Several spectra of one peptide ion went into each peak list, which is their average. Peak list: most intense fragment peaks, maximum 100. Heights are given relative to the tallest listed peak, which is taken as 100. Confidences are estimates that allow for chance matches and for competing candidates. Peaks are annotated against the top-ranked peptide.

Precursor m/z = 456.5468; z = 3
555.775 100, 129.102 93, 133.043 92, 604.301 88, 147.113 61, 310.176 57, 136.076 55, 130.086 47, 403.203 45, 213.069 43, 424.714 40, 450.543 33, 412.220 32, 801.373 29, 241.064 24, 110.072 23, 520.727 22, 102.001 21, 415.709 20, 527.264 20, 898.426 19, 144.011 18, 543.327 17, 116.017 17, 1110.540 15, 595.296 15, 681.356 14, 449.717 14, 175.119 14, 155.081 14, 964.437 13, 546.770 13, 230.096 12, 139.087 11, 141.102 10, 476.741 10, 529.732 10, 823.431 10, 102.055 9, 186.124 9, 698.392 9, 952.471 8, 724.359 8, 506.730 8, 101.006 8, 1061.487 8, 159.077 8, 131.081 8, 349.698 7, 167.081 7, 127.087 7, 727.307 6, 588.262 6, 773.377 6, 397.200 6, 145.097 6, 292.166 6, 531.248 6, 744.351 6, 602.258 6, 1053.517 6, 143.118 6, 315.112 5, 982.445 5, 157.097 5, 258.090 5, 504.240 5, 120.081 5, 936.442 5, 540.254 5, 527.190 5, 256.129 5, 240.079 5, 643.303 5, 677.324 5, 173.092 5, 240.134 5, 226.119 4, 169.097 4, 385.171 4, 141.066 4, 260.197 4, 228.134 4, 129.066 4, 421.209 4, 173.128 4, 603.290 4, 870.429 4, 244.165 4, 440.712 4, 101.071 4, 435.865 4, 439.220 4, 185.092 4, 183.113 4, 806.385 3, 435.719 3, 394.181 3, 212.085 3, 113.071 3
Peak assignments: y(1) 147.113, y(2) 310.176, y(3) 439.220, y(5) 724.359, y(6) 823.431, y(6)++ 412.220, y(7) 952.471, y(7)++ 476.741, y(8) 1053.517, y(8)++ 527.264, y(9) 1110.540, y(9)++ 555.775, y(10)++ 604.301, y(10)+++ 403.203, b(2) 258.090, b(3) 315.112, b(9)++ 529.732, y(1)-H2O 129.102, y(1)-NH3 130.086, y(2)-H2O 292.166, y(3)-H2O 421.209, y(9)-H2O++ 546.770, y(10)-H2O++ 595.296, b(2)-H2O 240.079, b(5)-H2O 527.190, b(9)-H2O++ 520.727, b(10)-H2O++ 602.258, a(1) 133.043, a(2) 230.096, p-H2O+++ 450.543, PG-CO internal 127.087, GT-CO internal 131.081, GT-H2O internal 141.066, PG internal 155.081, GT internal 159.077, PGT internal 256.129, PGTE internal 385.171, Imm-E 102.055, Imm-Y 136.076
ID: C(cam)PGTEVREEYK, confident, 99%
Calculated monoisotopic mass: 1366.6187 Da | Intensity explained: 62% | Protein: Ketol-acid reductoisomerase (NADP(+)) (ilvC, P05793) | Taxon: Escherichia coli

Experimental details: Sample from Escherichia coli. Spectra were acquired by HCD fragmentation.